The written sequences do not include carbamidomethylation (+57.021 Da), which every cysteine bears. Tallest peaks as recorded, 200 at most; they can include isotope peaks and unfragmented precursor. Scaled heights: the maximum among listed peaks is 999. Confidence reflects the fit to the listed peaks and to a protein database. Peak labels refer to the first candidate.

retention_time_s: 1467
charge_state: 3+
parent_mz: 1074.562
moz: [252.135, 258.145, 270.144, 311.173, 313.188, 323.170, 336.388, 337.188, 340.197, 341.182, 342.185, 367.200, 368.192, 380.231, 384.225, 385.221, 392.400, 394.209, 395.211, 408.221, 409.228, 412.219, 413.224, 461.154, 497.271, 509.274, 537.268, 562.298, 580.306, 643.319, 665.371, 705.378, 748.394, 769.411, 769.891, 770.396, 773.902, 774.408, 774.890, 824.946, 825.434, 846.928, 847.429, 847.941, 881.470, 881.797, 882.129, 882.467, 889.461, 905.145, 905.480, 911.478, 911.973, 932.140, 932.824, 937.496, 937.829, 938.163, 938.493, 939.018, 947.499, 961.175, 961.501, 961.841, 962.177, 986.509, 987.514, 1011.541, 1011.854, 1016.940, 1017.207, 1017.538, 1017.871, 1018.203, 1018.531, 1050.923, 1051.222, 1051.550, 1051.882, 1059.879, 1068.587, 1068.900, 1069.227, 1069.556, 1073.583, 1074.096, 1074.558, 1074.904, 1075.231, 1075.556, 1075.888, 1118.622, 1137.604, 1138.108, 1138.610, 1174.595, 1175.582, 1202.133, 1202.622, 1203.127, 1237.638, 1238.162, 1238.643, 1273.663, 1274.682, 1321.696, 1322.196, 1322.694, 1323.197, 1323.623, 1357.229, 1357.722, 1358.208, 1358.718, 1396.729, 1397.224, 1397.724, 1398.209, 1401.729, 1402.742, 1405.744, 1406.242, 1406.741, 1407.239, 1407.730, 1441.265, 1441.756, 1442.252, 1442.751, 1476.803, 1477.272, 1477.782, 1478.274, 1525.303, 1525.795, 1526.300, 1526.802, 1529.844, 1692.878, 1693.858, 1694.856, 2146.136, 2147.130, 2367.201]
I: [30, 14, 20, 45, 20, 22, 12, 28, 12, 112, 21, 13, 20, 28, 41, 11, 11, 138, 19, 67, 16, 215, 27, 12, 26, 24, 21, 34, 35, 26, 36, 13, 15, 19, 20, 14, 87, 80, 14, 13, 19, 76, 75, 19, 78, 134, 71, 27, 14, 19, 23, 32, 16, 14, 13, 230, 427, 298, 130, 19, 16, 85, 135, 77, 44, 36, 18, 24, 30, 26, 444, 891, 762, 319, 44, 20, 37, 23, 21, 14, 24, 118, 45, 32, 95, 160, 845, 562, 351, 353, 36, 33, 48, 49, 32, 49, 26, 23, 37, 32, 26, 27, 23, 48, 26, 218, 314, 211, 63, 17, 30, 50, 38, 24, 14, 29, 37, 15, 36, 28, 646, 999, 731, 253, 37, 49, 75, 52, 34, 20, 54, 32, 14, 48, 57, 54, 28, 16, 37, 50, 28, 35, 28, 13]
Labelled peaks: 643.319 y(5), 889.461 y(7) +FV, 986.509 y(8) +P, 537.268 y(9)++ +S, 1174.595 y(10) +T, 1273.663 y(11) +V, 769.891 y(13)++ +HQ, 1692.878 y(15) +PG, 846.928 y(15)++, 2146.136 y(19), 1137.604 y(20)++ +K, 1202.133 y(21)++ +E, 1237.638 y(22)++ +A, 1321.696 y(24)++ +PA, 1357.229 y(25)++ +A, 1405.744 y(26)++ +P, 1441.265 y(27)++ +A, 1476.803 y(28)++ +A, 1525.303 y(29)++ +P, 1017.207 y(29)+++, 270.144 b(3) +ATP, 341.182 b(4) +A, 412.219 b(5) +A, 509.274 b(6) +P, 580.306 b(7) +A, 748.394 b(9) +PA, 1401.729 b(15), 1529.844 b(16) +K, 1396.729 y(26)-H2O++, 1397.224 y(26)-NH3++, 252.135 b(3)-H2O, 323.170 b(4)-H2O, 394.209 b(5)-H2O, 562.298 b(7)-H2O, 313.188 a(4), 384.225 a(5), 1068.900 parent-NH3+++, 1074.558 parent+++, 258.145 internal EK, 311.173 internal AAPA, 337.188 internal PAAP, 408.221 internal PAAPA, 497.271 internal PAAEK, 342.185 b(4) iso1, 395.211 b(5)-H2O iso1, 409.228 internal PAAPA iso1, 413.224 b(5) iso1, 770.396 y(13)++ iso1, 847.429 y(15)++ iso1, 987.514 y(8) iso1, 1017.538 y(29)+++ iso1, 1017.871 y(29)+++ iso2, 1018.203 y(29)+++ iso3, 1069.227 parent-NH3+++ iso1, 1069.556 parent-NH3+++ iso2, 1138.108 y(20)++ iso1, 1138.610 y(20)++ iso2, 1322.196 y(24)++ iso1, 1322.694 y(24)++ iso2, 1323.197 y(24)++ iso3, 1357.722 y(25)++ iso1, 1397.724 y(26)-NH3++ iso1, 1402.742 b(15) iso1, 1406.242 y(26)++ iso1, 1406.741 y(26)++ iso2, 1407.239 y(26)++ iso3, 1441.756 y(27)++ iso1, 1442.252 y(27)++ iso2, 1442.751 y(27)++ iso3, 1525.795 y(29)++ iso1, 1526.300 y(29)++ iso2, 1526.802 y(29)++ iso3, 2147.130 y(19) iso1
Suggested sequence: ATPAAPAPAAEKPVEKPGHQVTSPFVGTFYR
Assignment confidence: 99%
Formula: C148H225N39O42
Theoretical neutral mass: 3220.6669 Da
Backbone bonds with an ion: 19 of 30
Protein match: Biotin carboxyl carrier protein of acetyl-CoA carboxylase (accB, Q1D0B8)
Location: 104-134
Peptide ends: one end was not made by the enzyme

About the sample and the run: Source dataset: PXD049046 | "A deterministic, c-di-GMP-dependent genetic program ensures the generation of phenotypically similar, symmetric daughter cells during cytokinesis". The sample material stems from Myxococcus xanthus. The sample: material: cells; treatment: biotin 100 µM and cephalexin 35 µg/ml; time: 4 h; medium: 1% CTT liquid medium; extract: streptavidin enrichment of biotinylated proteins, on-bead tryptic digest. Digestion was done with trypsin. The mass spectrometer used was Orbitrap Exploris 480, with HCD as the fragmentation method.